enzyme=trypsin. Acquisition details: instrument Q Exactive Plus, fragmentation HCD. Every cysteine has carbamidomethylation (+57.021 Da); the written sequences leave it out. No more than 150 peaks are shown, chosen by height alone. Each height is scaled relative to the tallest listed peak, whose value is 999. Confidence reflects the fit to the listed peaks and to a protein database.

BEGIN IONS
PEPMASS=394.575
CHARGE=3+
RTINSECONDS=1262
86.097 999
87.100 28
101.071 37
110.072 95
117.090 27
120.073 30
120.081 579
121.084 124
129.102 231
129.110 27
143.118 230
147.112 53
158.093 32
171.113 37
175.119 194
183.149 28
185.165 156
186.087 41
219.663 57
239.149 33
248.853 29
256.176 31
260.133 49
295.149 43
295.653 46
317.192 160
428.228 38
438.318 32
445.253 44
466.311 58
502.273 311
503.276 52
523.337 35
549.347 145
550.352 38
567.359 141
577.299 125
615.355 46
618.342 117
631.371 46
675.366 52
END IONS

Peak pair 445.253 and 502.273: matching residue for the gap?
Peak-to-peak difference 57.020; matches glycine (G), residue mass 57.021.

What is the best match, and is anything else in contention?
1) VRPLTLGQAAR | very strong, 99%

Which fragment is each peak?
86.097 imm. L/I; 87.100 imm. L/I iso1; 101.071 imm. Q; 143.118 internal-LG-CO; 158.093 y1-NH3; 171.113 internal-LG; 175.119 y1; 186.087 internal-GQ; 239.149 b2-NH3; 256.176 b2; 317.192 y3; 428.228 y4-NH3; 438.318 a4; 445.253 y4; 466.311 b4; 502.273 y5; 503.276 y5 iso1; 549.347 b5-H2O; 550.352 b5-H2O iso1; 567.359 b5; 615.355 y6

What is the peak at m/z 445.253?
At m/z 445.253: y4, corresponding to the last 4 residues (QAAR), charge 1+.

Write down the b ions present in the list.
b2, b4 and b5.